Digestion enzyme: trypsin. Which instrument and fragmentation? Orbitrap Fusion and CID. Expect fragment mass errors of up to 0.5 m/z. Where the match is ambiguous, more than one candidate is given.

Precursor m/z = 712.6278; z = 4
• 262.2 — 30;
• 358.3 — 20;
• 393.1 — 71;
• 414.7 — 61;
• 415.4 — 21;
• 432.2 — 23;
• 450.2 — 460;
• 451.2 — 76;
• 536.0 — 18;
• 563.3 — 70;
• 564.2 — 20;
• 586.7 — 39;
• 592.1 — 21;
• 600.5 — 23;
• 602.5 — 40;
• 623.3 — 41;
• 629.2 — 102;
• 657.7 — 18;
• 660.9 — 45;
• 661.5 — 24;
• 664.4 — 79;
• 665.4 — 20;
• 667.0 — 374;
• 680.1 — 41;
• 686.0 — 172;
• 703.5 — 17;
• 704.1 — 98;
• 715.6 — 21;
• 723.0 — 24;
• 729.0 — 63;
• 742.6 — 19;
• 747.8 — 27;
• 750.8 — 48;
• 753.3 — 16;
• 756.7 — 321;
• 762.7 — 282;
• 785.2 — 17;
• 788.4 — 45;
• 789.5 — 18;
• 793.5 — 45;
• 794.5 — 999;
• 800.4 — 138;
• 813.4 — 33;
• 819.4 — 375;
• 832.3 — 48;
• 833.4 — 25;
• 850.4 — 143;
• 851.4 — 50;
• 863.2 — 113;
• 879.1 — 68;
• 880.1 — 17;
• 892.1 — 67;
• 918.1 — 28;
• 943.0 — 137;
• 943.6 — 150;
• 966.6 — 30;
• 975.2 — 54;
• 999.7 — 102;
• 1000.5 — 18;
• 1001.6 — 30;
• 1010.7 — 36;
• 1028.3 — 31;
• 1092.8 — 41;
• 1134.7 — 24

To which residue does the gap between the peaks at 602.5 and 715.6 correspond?
The spacing of 113.1 matches leucine or isoleucine (L/I), whose residue mass is 113.1.

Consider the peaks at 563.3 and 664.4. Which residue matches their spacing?
Difference 101.1, in line with threonine (T) (residue mass 101.0).

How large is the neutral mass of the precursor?
The value is 2846.482 Da, the product of (m/z − 1.00728) and 4.

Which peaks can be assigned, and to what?
* 262.2 = y2 +SR
* 393.1 = y3 +M
* 450.2 = y4 +G
* 563.3 = y5 +L
* 664.4 = y6 +T
* 793.5 = y7 +E
* 850.4 = y8 +G
* 918.1 = y17^2
* 1010.7 = y19^2 +AN
* 602.5 = b3 +[TMTpro]-LIA
* 715.6 = b4 +L
* 879.1 = b14^2
* 943.0 = b15^2 +Q
* 999.7 = b16^2 +L
* 1028.3 = b17^2 +G
* 1092.8 = b18^2 +E
* 432.2 = y4-H2O
* 832.3 = y8-H2O
* 451.2 = y4+i
* 564.2 = y5+i
* 665.4 = y6+i
* 851.4 = y8+i

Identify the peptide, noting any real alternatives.
#1 [TMTpro]-LIALLANGEFHSGEQLGETLGMSR, 99%

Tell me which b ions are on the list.
b3, b4, b14, b15, b16, b17 and b18.

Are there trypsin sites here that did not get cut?
No missed sites.

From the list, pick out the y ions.
y2, y3, y4, y5, y6, y7, y8, y17 and y19.